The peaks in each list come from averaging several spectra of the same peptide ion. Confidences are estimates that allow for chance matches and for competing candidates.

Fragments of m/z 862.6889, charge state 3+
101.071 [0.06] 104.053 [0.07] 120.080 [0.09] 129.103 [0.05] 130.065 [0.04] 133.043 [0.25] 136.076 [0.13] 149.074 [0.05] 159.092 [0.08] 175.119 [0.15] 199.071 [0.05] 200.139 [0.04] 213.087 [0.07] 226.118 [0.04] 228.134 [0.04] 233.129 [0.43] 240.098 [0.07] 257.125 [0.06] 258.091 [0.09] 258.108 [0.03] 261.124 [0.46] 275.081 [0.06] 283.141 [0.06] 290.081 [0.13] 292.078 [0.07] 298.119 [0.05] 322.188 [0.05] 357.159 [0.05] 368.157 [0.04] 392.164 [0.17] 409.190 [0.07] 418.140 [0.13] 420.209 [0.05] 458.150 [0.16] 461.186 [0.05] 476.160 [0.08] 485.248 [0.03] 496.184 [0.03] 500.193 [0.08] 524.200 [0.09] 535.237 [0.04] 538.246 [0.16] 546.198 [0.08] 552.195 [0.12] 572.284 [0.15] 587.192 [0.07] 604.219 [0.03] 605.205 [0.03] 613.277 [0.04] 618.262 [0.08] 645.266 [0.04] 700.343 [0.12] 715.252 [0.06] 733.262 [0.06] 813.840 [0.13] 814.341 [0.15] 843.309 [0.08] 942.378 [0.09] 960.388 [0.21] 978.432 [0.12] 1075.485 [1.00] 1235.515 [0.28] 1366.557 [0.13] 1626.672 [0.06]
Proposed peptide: EWC[Carbamidomethyl]EQQVPYMC[Carbamidomethyl]PDYQSYFR 99%
Chemical formula: C115H156N28O35S3
Share of listed intensity explained: 87%
Stretches of unproven order: E1-C3, Q6-V7, P8-Y9, D13-Y14
Marked peaks:
* 175.119 = y1+
* 322.188 = y2+
* 485.248 = y3+
* 572.284 = y4+
* 700.343 = y5+
* 978.432 = y7+
* 1075.485 = y8+
* 538.246 = y8++
* 1235.515 = y9+
* 618.262 = y9++
* 1366.557 = y10+
* 1626.672 = y12+
* 813.840 = y12++
* 476.160 = b3+
* 605.205 = b4+
* 733.262 = b5+
* 960.388 = b7+
* 298.119 = b2-H2O+
* 458.150 = b3-H2O+
* 587.192 = b4-H2O+
* 715.252 = b5-H2O+
* 843.309 = b6-H2O+
* 942.378 = b7-H2O+
* 200.139 = QV-CO internal
* 213.087 = PD internal
* 228.134 = QV internal
* 233.129 = PY-CO internal
* 240.098 = EQ-H2O internal
* 257.125 = QQ internal
* 258.091 = C[Carbamidomethyl]P internal
* 258.108 = EQ internal
* 261.124 = PY internal
* 290.081 = C[Carbamidomethyl]E internal
* 292.078 = MC[Carbamidomethyl] internal
* 392.164 = PYM internal
* 418.140 = C[Carbamidomethyl]EQ internal
* 546.198 = C[Carbamidomethyl]EQQ internal
* 552.195 = PYMC[Carbamidomethyl] internal
* 604.219 = WC[Carbamidomethyl]EQ internal
* 101.071 = imm Q
* 104.053 = imm M
* 120.080 = imm F
* 133.043 = imm C(cam)
* 136.076 = imm Y
* 159.092 = imm W
* 814.341 = y12++ iso1

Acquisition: The sample originates from Homo sapiens. The method of fragmentation was HCD.